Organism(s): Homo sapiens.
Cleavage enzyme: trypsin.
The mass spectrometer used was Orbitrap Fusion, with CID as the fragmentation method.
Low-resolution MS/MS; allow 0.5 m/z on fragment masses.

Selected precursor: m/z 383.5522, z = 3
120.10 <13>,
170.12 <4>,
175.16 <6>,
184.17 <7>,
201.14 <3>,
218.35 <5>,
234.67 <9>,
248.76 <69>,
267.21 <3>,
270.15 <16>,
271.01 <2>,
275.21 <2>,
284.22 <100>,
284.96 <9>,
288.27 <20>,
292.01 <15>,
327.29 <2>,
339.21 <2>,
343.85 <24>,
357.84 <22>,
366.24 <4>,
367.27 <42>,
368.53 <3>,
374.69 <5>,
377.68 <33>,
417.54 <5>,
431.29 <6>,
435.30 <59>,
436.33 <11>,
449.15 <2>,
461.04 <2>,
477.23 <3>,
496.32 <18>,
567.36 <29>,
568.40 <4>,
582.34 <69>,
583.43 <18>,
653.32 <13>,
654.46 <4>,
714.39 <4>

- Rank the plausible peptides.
  1. (tmt)-HEAFFIR | high

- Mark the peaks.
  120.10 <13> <imm. F>,
170.12 <4> <?>,
175.16 <6> <y1>,
184.17 <7> <b1++>,
201.14 <3> <?>,
218.35 <5> <y3++>,
234.67 <9> <?>,
248.76 <69> <b2++>,
267.21 <3> <?>,
270.15 <16> <y2-H2O>,
271.01 <2> <?>,
275.21 <2> <?>,
284.22 <100> <b3++>,
284.96 <9> <?>,
288.27 <20> <y2>,
292.01 <15> <y4++>,
327.29 <2> <y5++>,
339.21 <2> <a1>,
343.85 <24> <?>,
357.84 <22> <b4++>,
366.24 <4> <?>,
367.27 <42> <b1>,
368.53 <3> <?>,
374.69 <5> <?>,
377.68 <33> <p-H2O+++>,
417.54 <5> <?>,
431.29 <6> <b5++>,
435.30 <59> <y3>,
436.33 <11> <y3 iso1>,
449.15 <2> <?>,
461.04 <2> <?>,
477.23 <3> <?>,
496.32 <18> <b2>,
567.36 <29> <b3>,
568.40 <4> <b3 iso1>,
582.34 <69> <y4>,
583.43 <18> <y4 iso1>,
653.32 <13> <y5>,
654.46 <4> <y5 iso1>,
714.39 <4> <b4>